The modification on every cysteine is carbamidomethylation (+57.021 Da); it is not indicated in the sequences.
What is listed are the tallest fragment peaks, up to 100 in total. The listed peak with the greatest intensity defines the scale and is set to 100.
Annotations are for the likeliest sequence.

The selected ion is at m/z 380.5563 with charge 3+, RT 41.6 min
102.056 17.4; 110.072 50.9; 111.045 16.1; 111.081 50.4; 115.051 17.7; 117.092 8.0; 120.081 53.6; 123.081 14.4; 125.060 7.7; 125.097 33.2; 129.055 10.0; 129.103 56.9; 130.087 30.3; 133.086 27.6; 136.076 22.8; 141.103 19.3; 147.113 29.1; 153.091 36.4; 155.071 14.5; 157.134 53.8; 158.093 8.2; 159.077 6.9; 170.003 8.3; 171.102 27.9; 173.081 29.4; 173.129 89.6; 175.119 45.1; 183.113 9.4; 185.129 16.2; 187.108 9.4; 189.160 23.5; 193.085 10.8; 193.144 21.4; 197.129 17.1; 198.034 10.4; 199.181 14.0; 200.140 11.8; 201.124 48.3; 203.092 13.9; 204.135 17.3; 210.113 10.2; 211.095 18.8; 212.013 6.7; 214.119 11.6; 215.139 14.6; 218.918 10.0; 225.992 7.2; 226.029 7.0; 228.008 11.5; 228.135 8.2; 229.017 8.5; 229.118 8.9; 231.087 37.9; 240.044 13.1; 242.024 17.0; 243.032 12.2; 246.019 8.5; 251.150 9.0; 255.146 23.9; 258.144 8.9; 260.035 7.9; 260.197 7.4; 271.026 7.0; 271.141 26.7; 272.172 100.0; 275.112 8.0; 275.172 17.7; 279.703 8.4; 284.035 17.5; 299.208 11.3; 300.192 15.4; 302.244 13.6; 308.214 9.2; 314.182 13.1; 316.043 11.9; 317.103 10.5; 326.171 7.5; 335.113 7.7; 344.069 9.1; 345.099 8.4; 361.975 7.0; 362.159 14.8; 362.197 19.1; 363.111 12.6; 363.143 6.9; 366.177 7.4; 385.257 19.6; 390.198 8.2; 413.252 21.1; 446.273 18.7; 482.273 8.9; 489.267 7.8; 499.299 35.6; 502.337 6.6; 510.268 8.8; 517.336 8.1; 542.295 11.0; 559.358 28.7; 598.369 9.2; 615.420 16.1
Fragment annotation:
imm(E)	102.06
y1-NH3	158.09
y1	175.12
y2-NH3	255.15
y2	272.17
b2	314.18
y3	385.26
b3	413.25
y4-NH3	482.27
y4	499.30
b4	542.30
y5	598.37
Top candidate: AK(+114.04)VEVNIPR
Assignment confidence: firm, 99%
Chemical formula: C49H86N16O15 | Calculated mass: 1138.6459 Da | Precursor error: +1.1 ppm | Share of listed intensity explained: 17% | Backbone bonds with an ion: 7 of 8 | Source protein: Protein pelota homolog (PELO, Q9BRX2) | Residues: 161-169 | Protein's organism: Homo sapiens | Precursor neutral mass: 1138.647 Da | Order not fixed by the main ion series: A1-K2

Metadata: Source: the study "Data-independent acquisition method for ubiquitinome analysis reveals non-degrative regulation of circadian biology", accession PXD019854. The sample derives from Homo sapiens. Digested with trypsin. The instrument was Q Exactive, and the fragmentation method was HCD.